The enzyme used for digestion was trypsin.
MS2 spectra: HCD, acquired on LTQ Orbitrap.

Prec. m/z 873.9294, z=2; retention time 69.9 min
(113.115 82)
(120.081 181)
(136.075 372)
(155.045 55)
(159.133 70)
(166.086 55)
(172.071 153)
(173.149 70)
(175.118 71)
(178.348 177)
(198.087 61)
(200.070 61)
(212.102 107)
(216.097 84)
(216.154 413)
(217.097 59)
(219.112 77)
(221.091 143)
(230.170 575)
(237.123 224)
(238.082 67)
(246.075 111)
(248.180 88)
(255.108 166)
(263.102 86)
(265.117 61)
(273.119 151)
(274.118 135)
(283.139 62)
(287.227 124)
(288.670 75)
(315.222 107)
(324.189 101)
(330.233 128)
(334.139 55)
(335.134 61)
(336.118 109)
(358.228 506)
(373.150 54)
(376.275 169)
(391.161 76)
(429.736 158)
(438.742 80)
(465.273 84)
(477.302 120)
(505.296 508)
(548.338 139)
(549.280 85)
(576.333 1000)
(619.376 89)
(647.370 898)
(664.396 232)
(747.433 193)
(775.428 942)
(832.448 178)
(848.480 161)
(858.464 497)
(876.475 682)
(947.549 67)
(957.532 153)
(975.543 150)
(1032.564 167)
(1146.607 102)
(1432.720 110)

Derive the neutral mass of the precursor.
Computed: 1745.844 Da. Method: (m/z − 1.00728) × 2.

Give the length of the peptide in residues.
Peptide length = 14 residues.

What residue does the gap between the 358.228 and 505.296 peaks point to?
That is a gap of 147.068, so it matches phenylalanine (F) (residue mass 147.068).

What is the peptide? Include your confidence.
[+229.1629]-QFAAQTVGNTYGNF
Assignment confidence: secure

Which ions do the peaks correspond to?
immonium F: 120.081
immonium Y: 136.075
y1: 166.086
int. GN: 172.071
int. NT-18: 198.087
int. NT: 216.097
int. FA: 219.112
int. YG: 221.091
intact tag: 230.170
int. TY-28: 237.123
int. GNT-18: 255.108
y2-17: 263.102
int. TY: 265.117
int. GNT: 273.119
a1: 330.233
int. YGN: 335.134
b1: 358.228
a2: 477.302
b2: 505.296
a3: 548.338
b3: 576.333
a4: 619.376
b4: 647.370
a5: 747.433
b5: 775.428
a6: 848.480
b6-18: 858.464
b6: 876.475
a7: 947.549
b7-18: 957.532
b7: 975.543
b8: 1032.564
b9: 1146.607

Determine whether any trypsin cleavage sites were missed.
It has none.

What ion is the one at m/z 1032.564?
m/z: 1032.564 | Ion: b8 | Description: the first 8 residues (QFAAQTVG), charge 1+

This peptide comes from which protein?
UBX domain-containing protein 4 (UBXN4, Q92575, Homo sapiens), residues 347 to 360 (not unique: other genes encoding it, 1).

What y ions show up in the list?
y1.